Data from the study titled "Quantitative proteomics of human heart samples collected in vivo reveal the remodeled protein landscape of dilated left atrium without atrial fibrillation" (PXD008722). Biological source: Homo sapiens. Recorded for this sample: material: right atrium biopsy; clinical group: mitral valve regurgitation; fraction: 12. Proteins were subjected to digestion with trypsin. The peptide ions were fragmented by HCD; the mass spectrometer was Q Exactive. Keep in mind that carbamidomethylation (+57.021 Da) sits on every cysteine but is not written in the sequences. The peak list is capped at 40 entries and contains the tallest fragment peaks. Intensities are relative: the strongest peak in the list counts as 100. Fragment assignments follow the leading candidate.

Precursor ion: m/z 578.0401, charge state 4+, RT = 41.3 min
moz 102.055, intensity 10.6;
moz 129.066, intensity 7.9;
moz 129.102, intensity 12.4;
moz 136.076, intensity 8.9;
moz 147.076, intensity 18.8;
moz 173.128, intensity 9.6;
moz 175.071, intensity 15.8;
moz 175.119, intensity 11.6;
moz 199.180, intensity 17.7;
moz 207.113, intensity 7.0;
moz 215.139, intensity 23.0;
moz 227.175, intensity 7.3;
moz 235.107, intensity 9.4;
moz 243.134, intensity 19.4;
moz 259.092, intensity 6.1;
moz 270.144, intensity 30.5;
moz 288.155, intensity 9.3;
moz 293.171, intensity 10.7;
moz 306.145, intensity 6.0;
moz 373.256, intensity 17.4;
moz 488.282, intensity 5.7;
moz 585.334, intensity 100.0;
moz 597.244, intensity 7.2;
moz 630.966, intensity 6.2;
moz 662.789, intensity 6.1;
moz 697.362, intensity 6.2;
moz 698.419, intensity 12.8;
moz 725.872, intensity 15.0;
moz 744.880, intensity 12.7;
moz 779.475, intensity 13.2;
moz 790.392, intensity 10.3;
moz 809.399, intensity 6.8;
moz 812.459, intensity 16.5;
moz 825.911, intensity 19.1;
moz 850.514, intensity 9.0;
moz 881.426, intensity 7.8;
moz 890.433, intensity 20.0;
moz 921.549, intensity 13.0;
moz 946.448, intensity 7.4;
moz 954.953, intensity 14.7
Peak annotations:
y1 +R	175.119
y3 +VV	373.256
y4 +D	488.282
y5 +P	585.334
y5++	293.171
y6 +I	698.419
y7 +N	812.459
y12++	697.362
y13++ +G	725.872
y14++ +E	790.392
y15++ +A	825.911
y16++ +E	890.433
y17++ +E	954.953
b2 +SS	175.071
b3 +L	288.155
y16-H2O++	881.426
y17-NH3++	946.448
b3-H2O	270.144
a2	147.076
internal LL-CO	199.180
internal LE-CO	215.139
internal LL	227.175
internal LE	243.134
internal EE	259.092
E immonium	102.055
Candidate sequences:
1) SSLLEEAEGHSNDKNIPDVVR, 0.99
Mods: none; Elemental formula: C96H157N29O37; Matched intensity: 76%; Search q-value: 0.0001; Protein match: A-kinase anchor protein SPHKAP (SPHKAP, Q2M3C7); Measured neutral mass: 2308.131 Da